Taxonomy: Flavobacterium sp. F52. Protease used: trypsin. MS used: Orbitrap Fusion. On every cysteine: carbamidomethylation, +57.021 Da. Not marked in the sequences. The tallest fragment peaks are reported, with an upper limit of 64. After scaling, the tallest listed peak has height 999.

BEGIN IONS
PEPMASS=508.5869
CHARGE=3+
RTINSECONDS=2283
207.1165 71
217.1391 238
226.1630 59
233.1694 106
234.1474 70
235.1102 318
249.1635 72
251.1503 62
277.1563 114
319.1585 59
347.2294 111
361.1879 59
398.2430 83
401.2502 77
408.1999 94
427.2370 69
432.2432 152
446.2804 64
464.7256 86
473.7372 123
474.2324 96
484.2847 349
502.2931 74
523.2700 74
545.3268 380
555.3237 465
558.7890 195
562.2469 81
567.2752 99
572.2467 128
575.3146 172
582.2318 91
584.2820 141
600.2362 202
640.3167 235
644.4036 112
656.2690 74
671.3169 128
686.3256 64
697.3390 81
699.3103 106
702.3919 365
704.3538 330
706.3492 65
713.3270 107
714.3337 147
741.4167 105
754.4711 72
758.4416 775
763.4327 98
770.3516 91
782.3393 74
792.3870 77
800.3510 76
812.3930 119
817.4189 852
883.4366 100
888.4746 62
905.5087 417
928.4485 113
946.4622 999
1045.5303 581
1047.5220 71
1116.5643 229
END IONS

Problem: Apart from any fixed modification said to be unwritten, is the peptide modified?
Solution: No, none.

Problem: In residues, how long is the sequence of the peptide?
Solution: 13 residues long.

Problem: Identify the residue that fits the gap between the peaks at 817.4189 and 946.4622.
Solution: The separation is 129.0433, consistent with glutamate (E) at residue mass 129.0426.

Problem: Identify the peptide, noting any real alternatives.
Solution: MLYAVEDFAHLSK - 0.99

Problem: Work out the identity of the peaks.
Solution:
a2+	217.14
y2+	234.15
int(HL)	251.15
int(LY)	277.16
y3+	347.23
b3+	408.20
y8-H2O++	464.73
y8++	473.74
y4+	484.28
y9++	523.27
y5+	555.32
y10++	558.79
y11++	640.32
y6+	702.39
y7+	817.42
y8-H2O+	928.45
y8+	946.46
y9+	1045.53
y10+	1116.56

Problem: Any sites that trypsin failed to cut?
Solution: Missed sites: 0.

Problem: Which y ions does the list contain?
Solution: y2, y3, y4, y5, y6, y7, y8, y9, y10 and y11.

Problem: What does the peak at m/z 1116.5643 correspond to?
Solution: m/z 1116.5643 is labelled y10+, which refers to the last 10 residues (AVEDFAHLSK), charge 1+.